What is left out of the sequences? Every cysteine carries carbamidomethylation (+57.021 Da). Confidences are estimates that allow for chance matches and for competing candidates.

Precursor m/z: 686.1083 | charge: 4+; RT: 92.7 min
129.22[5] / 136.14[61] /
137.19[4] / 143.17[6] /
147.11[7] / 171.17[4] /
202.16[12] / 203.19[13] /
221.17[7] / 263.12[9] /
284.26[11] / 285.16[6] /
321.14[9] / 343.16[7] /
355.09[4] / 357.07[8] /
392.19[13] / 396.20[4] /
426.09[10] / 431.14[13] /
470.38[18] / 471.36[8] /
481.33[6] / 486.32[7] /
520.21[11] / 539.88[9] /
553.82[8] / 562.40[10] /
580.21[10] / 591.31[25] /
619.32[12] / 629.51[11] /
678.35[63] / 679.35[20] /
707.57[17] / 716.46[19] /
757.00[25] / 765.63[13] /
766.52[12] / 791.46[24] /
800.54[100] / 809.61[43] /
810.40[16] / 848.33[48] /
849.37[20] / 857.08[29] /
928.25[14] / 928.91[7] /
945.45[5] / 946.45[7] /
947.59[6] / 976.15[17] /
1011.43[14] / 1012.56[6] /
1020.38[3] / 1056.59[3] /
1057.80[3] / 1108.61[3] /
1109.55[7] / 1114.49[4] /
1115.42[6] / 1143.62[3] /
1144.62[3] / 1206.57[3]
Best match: [+42.0106]-ITHSVLAIDHQSSVSLYGLSAQASSK
Estimated confidence: 0.40
Next best: none close
Observed mass: 2740.404 Da
Ions assigned:
  800.54 b15-H2O^2+
  678.35 y7
  136.14 imm. Y
  848.33 y9
  809.61 b15^2+
  857.08 b16-H2O^2+ or y25-H2O^3+
  591.31 y6
  757.00 b14-H2O^2+
  791.46 y8
  849.37 y9 iso1
  679.35 y7 iso1
  716.46 b13^2+
  976.15 b18^2+
  707.57 b13-H2O^2+
  1011.43 y10
  392.19 y4
  520.21 y5
  629.51 b11^2+
  580.21 b5
  321.14 y3
  539.88 b15^3+
  147.11 y1
  481.33 b4
  1012.56 y10 iso1
  396.20 y8^2+

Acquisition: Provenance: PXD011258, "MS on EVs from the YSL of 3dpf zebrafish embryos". The origin of the sample is Danio rerio. Sample conditions: material: extracellular vesicles. The peptides come from proteins digested with trypsin. Instrument: LTQ Orbitrap (fragmentation by HCD). Fragment tolerance: 0.5 m/z.